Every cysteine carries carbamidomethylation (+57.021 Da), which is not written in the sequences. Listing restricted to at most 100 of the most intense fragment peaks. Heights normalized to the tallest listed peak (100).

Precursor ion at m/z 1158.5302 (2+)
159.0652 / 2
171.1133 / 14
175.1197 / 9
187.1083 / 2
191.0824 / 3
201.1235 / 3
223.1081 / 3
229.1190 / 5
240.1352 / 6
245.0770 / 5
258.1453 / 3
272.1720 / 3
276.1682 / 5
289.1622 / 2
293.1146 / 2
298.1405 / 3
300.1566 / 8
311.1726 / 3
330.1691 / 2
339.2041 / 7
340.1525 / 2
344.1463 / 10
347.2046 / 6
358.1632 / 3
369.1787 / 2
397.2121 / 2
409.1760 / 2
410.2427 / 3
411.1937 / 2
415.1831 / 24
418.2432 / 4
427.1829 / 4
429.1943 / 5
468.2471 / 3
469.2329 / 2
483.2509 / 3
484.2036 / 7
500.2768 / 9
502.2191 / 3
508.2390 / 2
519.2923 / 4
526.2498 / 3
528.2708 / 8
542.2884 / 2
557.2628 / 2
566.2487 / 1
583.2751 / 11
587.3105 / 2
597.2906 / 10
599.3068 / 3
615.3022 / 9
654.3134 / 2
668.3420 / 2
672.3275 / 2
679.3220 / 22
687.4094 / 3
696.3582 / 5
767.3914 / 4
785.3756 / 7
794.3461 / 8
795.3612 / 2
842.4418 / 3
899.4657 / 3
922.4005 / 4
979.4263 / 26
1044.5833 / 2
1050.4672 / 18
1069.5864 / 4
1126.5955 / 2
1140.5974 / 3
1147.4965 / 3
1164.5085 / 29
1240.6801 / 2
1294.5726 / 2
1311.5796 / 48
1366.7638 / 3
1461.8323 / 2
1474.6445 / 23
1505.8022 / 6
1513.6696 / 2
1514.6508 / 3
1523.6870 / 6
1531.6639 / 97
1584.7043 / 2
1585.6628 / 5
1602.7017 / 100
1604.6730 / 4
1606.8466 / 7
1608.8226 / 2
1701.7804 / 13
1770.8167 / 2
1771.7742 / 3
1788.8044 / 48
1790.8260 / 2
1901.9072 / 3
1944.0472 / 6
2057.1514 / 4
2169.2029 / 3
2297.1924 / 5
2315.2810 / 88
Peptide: AVEDISVAGYFNAGQDCTAATR, probability 99%
Mods: only the fixed ones
Molecular formula: C97H150N28O36S
Monoisotopic mass: 2315.0488 Da
Cleavages seen: 20 of 21
Observed mass: 2315.046 Da
Order not shown by the fragments: A1-V2
Marked peaks: 175.12 [y1], 276.17 [y2], 347.20 [y3], 418.24 [y4], 519.29 [y5], 679.32 [y6], 794.35 [y7], 922.40 [y8], 979.43 [y9], 1050.47 [y10], 1164.51 [y11], 1311.58 [y12], 1474.64 [y13], 1531.66 [y14], 1602.70 [y15], 1701.78 [y16], 1788.80 [y17], 1901.91 [y18], 171.11 [b2], 300.16 [b3], 415.18 [b4], 528.27 [b5], 615.30 [b6], 1147.50 [y11-NH3], 1513.67 [y14-H2O], 1514.65 [y14-NH3], 1584.70 [y15-H2O], 1585.66 [y15-NH3], 1771.77 [y17-NH3], 597.29 [b6-H2O], 696.36 [b7-H2O], 767.39 [b8-H2O], 500.28 [a5], 187.11 [int. SV], 201.12 [int. IS], 229.12 [int. VE], 240.14 [int. SVA-H2O], 245.08 [int. ED], 258.15 [int. SVA], 340.15 [int. EDI-H2O], 344.15 [int. VED], 358.16 [int. EDI]

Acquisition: The specimen is from Streptomyces rimosus subsp. rimosus. The sample: material: cells. The proteins had been digested by trypsin. Instrument of acquisition: Q Exactive HF. Peaks come from MaxQuant's processed lists, in which most multiply charged fragments are given as 1+.